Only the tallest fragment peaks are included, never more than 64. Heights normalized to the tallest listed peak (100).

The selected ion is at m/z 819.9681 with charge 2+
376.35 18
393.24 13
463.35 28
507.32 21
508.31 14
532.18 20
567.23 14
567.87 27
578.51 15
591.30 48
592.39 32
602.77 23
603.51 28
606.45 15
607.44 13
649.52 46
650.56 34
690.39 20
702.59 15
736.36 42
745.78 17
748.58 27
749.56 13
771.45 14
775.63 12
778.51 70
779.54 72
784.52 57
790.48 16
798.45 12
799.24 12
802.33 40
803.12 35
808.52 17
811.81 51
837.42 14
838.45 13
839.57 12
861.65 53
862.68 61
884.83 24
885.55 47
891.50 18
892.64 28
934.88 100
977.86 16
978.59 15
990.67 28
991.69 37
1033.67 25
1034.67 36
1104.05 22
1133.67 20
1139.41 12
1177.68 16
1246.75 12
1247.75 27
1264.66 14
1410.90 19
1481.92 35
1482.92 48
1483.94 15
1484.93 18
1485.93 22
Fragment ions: y_1 at 376.35, b_1 at 393.24, y_2 at 463.35, b_2 at 507.32, a_3 at 578.51, b_3 at 606.45, y_3 at 649.52, y_4 at 748.58, y_4 M+1 at 749.56, b_5 at 778.51, y_5 at 861.65, b_6 at 891.50, b_7 at 990.67, y_7 at 1033.67, y_9 at 1246.75
Suggested sequence: [TMT6plex]-YNVGDLVWSK[TMT6plex] (prob. 0.99)
PTMs: a TMT 6/10/11-plex tag on the N-terminus and a TMT 6/10/11-plex tag on K10
Formula: C71[13C]8H121N15[15N]2O20
Calculated mass: 1637.9183 Da
Mass error: +2.0 ppm
Explained intensity: 23%
Backbone bonds with an ion: 8 of 9
Species: Homo sapiens
Precursor neutral mass: 1637.922 Da

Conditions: Sample organism: Homo sapiens. Proteolytic enzyme: trypsin. The fragmentation method was CID, and the measurements were made on Orbitrap Fusion Lumos. Fragments were measured at unit resolution, so match them within 0.5 m/z.